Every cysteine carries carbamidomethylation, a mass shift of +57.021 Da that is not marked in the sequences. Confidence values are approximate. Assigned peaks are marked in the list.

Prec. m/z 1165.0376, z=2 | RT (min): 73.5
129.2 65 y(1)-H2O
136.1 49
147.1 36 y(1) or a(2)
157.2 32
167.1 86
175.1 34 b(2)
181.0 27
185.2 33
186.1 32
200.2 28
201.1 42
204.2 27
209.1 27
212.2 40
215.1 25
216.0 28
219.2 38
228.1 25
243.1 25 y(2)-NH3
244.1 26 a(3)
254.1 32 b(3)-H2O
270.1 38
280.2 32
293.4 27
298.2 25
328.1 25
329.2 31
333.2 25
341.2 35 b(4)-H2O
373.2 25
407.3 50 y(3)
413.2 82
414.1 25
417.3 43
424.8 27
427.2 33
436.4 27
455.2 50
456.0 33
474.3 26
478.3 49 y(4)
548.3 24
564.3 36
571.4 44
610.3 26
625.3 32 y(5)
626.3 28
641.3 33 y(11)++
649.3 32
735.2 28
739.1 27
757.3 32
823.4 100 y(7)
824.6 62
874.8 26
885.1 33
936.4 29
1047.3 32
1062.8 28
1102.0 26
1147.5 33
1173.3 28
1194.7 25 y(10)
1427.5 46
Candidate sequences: {"SSPSLDSGDSDSEELPTFAFLK": "90%"}
Mods: none; Chemical formula: C101H153N23O40; Calculated mass: 2328.0645 Da; Mass error: -1.7 ppm; Share of listed intensity explained: 24%; Order taken from the database: P3-D11, E13-L15, P16-T17, F20-K22

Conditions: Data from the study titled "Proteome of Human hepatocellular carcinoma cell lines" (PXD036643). Sample organism: Homo sapiens. The sample: run type: fraction series; strain: HCCLM3; material: cultured cells; health: hepatocellular carcinoma; medium: DMEM with 10% fetal bovine serum; extract: whole-cell lysate tryptic peptides, high-pH reversed-phase fractionated; fraction: 3. Digestion protease: trypsin. MS2 spectra: HCD, acquired on Q Exactive HF. Fragment masses are of low resolution, good to about 0.5 m/z.